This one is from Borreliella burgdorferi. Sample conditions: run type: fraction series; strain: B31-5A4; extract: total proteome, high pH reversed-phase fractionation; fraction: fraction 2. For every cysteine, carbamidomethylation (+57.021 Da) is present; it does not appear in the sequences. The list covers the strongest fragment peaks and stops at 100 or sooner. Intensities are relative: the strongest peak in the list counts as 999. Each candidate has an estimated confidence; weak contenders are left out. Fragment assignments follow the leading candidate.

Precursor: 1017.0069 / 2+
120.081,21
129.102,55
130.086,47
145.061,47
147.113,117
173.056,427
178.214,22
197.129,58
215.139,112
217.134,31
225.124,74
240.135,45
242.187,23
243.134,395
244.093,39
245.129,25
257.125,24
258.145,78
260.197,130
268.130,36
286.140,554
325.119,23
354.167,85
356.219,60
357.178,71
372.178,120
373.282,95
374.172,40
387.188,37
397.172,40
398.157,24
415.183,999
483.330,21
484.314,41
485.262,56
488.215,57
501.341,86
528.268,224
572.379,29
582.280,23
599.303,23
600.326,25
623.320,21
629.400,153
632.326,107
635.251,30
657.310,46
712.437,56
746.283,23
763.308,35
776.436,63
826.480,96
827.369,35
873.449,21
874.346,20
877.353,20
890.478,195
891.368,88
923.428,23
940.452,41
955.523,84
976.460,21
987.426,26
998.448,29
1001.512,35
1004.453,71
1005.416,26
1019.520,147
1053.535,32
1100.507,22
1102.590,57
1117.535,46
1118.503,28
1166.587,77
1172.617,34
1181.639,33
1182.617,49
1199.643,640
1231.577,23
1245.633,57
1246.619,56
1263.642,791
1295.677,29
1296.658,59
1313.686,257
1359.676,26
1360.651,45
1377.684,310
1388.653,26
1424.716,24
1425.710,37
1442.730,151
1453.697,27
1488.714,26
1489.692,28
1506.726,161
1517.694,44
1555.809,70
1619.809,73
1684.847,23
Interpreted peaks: 120.081 (F immonium), 129.102 (y1-H2O), 130.086 (y1-NH3), 147.113 (y1), 242.187 (y2-H2O), 257.125 (internal GAQ), 260.197 (y2), 354.167 (internal ELE-H2O), 356.219 (internal IEL), 357.178 (internal LEN), 372.178 (internal ELE), 373.282 (y3), 374.172 (internal PFE), 483.330 (y4-H2O), 484.314 (y4-NH3), 485.262 (internal IELE), 488.215 (internal ENPF), 501.341 (y4), 572.379 (y5), 600.326 (y11-CH4SO^2), 623.320 (y11-H2O^2), 629.400 (y6), 632.326 (y11^2), 635.251 (internal PFENM[Oxidation]), 712.437 (y7-CH4SO), 776.436 (y7), 826.480 (y8-CH4SO), 873.449 (y8-NH3), 890.478 (y8), 955.523 (y9-CH4SO), 1001.512 (y9-H2O), 1019.520 (y9), 1102.590 (y10-CH4SO), 1166.587 (y10), 1199.643 (y11-CH4SO), 1245.633 (y11-H2O), 1246.619 (y11-NH3), 1263.642 (y11), 1313.686 (y12-CH4SO), 1359.676 (y12-H2O), 1360.651 (y12-NH3), 1377.684 (y12), 1442.730 (y13-CH4SO), 1488.714 (y13-H2O), 1489.692 (y13-NH3), 1506.726 (y13), 1555.809 (y14-CH4SO), 1619.809 (y14), 1684.847 (y15-CH4SO)
Sequences that fit: {"[Acetyl]-EIELENPFENM[Oxidation]GAQLLK": "90%"}
PTMs: acetylation on the N-terminus and oxidation on M11
Calculated monoisotopic mass: 2031.9823 Da
Precursor error: +8.3 ppm
Intensity explained: 54%
Precursor neutral mass: 2031.999 Da